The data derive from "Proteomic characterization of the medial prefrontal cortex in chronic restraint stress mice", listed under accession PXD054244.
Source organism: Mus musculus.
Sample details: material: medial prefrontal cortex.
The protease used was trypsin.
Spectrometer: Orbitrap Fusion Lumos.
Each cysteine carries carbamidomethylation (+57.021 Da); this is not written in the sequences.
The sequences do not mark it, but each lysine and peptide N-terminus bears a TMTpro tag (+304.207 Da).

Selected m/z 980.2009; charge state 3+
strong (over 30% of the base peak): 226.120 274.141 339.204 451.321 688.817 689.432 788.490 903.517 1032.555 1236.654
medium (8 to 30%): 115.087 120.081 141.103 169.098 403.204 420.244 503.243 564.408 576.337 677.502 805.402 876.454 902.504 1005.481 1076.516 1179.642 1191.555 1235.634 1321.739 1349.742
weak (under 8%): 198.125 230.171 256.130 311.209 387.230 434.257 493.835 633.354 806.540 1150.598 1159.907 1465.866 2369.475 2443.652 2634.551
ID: EAGAGDAEADQGIAMLVTQELLK
Certainty: good, 90%
Mods: only the fixed ones | Formula: C114[13C]14H214N28[15N]4O43S | Calculated mass: 2937.5614 Da | Precursor error: +6.6 ppm | Intensity explained: 16% | Cleavages seen: 10 of 22 | Organism: Mus musculus | Precursor neutral mass: 2937.581 Da | Order not fixed by the main ion series: A2-A4, G5-D6, Q11-Q19, E20-L21
Annotation:
ion	m/z
b(1)	434.257
y(1)	451.321
y(2)	564.408
b(4)	633.354
b(6)	805.402
y(4)	806.540
b(7)	876.454
b(8)	1005.481
b(9)	1076.516
b(10)	1191.555
Probably co-isolated: DGVLVDEFGLPQIPAS (2+), giving y(3) 274.141, b(5) 788.490, b(6) 903.517, b(7) 1032.555, b(9) 1236.654